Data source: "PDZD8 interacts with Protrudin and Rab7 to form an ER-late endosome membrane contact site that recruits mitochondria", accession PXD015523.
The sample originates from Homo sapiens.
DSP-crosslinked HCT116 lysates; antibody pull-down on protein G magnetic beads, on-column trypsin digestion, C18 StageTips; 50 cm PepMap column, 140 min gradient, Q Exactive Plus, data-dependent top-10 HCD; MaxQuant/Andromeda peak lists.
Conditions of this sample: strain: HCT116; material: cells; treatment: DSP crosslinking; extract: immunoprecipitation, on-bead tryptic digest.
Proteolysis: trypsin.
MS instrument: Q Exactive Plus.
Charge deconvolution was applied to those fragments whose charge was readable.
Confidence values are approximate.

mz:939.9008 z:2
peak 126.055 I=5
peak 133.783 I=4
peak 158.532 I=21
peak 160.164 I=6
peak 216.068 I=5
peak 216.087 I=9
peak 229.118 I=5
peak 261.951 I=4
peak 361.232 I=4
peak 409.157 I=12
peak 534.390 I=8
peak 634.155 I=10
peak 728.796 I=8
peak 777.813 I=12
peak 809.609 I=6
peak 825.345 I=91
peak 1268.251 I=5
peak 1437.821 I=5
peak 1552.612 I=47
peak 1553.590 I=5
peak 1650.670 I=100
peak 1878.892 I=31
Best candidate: DIRC[Carbamidomethyl]EFC[Carbamidomethyl]GEFFENR
Estimated probability: 60%
Measured neutral mass: 1877.787 Da
Fragment ions: 229.118: b2 | 1650.670: y12